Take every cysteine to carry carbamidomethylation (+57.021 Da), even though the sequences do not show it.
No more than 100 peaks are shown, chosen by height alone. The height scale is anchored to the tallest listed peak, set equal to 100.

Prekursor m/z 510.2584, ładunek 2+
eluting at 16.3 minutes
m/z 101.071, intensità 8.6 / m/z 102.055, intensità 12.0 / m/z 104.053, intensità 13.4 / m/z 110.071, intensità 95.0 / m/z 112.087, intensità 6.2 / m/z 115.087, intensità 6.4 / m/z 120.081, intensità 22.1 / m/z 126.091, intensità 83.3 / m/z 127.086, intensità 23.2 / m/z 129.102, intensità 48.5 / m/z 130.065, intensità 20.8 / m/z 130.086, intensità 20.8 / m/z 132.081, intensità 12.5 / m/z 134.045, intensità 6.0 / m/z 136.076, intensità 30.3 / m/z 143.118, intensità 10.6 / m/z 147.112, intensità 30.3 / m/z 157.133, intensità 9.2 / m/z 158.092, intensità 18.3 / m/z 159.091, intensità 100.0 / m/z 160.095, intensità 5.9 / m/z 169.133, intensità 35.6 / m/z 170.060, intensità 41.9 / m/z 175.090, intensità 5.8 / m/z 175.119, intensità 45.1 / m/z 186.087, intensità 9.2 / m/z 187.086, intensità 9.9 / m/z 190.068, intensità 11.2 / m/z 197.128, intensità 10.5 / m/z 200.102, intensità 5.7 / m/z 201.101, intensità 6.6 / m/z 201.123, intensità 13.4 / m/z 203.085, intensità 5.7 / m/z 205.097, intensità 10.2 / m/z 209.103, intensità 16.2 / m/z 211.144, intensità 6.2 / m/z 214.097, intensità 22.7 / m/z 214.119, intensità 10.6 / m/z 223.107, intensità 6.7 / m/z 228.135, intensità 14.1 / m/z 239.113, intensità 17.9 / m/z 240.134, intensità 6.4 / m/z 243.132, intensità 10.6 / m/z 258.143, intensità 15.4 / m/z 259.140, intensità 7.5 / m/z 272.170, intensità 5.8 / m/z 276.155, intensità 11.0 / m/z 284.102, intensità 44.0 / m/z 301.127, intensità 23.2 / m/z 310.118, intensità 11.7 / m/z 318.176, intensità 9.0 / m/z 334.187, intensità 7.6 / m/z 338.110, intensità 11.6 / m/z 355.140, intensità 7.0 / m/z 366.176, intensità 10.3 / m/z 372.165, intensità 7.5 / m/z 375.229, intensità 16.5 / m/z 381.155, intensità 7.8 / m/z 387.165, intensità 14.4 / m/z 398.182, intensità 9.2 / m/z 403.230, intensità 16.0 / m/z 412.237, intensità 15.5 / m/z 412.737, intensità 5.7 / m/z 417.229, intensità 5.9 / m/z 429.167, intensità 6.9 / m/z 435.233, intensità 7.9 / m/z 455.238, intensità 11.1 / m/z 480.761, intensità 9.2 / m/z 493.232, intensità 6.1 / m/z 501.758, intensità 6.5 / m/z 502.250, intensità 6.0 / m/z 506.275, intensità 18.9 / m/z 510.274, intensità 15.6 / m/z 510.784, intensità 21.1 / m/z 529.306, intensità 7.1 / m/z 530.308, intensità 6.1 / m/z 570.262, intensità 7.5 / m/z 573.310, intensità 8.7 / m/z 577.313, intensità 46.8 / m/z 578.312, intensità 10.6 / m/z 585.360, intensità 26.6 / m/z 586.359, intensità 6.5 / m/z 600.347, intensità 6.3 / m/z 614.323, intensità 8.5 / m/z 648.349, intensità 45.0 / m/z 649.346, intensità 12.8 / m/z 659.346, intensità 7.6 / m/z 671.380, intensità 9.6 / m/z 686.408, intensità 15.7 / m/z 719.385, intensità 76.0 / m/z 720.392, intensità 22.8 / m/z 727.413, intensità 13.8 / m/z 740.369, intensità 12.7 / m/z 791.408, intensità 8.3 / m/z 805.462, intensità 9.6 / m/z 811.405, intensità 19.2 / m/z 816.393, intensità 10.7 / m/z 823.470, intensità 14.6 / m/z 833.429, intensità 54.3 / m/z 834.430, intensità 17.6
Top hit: WNAAAMVTR (prob. 99%)
Elemental formula: C44H70N14O12S
Intensity explained: 34%
Bonds covered: 6 of 8
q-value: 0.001
Observed mass: 1018.502 Da
Residues the ladder does not order: M6-T8
Peaks accounted for: immonium M 104.053, immonium R-NH3 112.087, y1-NH3+ 158.092, immonium W 159.091, immonium W isotope 160.095, y1+ 175.119, internal-AAA 214.119, y2-NH3+ 259.140, b2-NH3+ 284.102, b2+ 301.127, b3-NH3+ 355.140, b3+ 372.165, y4+ 506.275, y5+ 577.313, y5+ isotope 578.312, y6+ 648.349, y6+ isotope 649.346, y7+ 719.385, y7+ isotope 720.392, y8+ 833.429, y8+ isotope 834.430

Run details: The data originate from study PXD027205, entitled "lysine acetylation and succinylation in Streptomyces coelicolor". This sample is of Streptomyces coelicolor origin. Experimental condition: strain: M145; material: mycelium cells; medium: TSB with 50 mM glucose; time: log phase, 2 days. Protein digestion was performed with trypsin. Tandem mass spectra were obtained on Q Exactive HF-X by means of HCD fragmentation.